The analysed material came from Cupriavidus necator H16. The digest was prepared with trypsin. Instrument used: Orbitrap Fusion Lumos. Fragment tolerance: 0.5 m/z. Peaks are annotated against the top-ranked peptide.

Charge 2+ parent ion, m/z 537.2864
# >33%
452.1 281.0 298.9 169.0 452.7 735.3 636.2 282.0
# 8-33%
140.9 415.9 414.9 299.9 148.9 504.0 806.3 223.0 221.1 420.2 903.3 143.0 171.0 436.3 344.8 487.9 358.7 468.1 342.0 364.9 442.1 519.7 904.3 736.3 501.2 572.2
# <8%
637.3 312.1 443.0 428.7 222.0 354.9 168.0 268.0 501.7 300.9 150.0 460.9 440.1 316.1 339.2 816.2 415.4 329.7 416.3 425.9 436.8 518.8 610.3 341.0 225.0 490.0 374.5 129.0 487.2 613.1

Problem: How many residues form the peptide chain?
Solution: Residues: 11.

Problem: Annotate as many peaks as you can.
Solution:
| m/z | ion |
|---|---|
| 636.2 | y(6)+ |
| 735.3 | y(7)+ |
| 806.3 | y(8)+ |
| 903.3 | y(9)+ |
| 452.1 | y(9)++ |
| 487.9 | y(10)++ |
| 171.0 | b(2)+ |
| 268.0 | b(3)+ |
| 339.2 | b(4)+ |
| 129.0 | y(1)-H2O+ |
| 420.2 | b(5)-H2O+ |
| 143.0 | a(2)+ |
| 610.3 | a(7)+ |
| 637.3 | y(6)+ isotope |
| 736.3 | y(7)+ isotope |
| 904.3 | y(9)+ isotope |

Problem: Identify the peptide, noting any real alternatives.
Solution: {"VAPAVAEAAM(+15.99)K": "99%"}

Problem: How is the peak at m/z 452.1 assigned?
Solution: The annotation at m/z 452.1 is y(9)++, which stands for the last 9 residues (PAVAEAAMK), charge 2+.

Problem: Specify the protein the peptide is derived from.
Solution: Malic enzyme (NAD-binding) (maeA, Q0K6Z3), residues 407 to 417.